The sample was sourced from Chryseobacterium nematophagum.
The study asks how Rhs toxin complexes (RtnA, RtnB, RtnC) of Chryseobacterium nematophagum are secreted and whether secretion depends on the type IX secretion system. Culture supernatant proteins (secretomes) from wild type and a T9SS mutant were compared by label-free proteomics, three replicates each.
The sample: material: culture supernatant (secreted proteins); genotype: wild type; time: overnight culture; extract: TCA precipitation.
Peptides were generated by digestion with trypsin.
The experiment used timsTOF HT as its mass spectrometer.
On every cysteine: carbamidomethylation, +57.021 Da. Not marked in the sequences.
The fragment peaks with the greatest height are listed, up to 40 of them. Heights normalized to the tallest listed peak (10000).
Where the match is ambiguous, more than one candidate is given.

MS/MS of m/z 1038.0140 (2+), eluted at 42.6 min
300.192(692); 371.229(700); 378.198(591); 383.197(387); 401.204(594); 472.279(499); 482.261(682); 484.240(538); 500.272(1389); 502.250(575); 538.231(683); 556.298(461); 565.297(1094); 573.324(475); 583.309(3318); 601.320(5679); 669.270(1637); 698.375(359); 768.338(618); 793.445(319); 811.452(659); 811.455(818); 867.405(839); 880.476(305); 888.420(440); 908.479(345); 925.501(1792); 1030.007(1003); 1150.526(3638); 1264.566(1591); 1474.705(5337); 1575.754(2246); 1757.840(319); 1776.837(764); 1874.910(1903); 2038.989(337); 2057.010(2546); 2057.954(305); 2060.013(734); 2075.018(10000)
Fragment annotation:
378.198	y4
538.231	y5
669.270	y6
768.338	y7
867.405	y8
1150.526	y11
1264.566	y12
1474.705	y14
1575.754	y15
888.420	y17²⁺
1874.910	y18
300.192	b3
371.229	b4
500.272	b5
601.320	b6
698.375	b7
811.455	b8
925.501	b9
482.261	b5-H2O
583.309	b6-H2O
793.445	b8-H2O
908.479	b9-NH3
472.279	a5
573.324	a6
2075.018	precursor
401.204	internal VAET
Suggested sequence: TVVAETPINPGEVVMCGSSK (0.99)
Formula: C87H147N23O31S2
Calculated mass: 2074.0075 Da
Mass error: +2.9 ppm
Intensity explained: 82%
Bond coverage: 13 of 19
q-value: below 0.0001
Protein: Fibrobacter succinogenes major paralogous domain-containing protein (D1632_15985, A0A3M7L8I5)
Location: 355-374
Taxon: Chryseobacterium nematophagum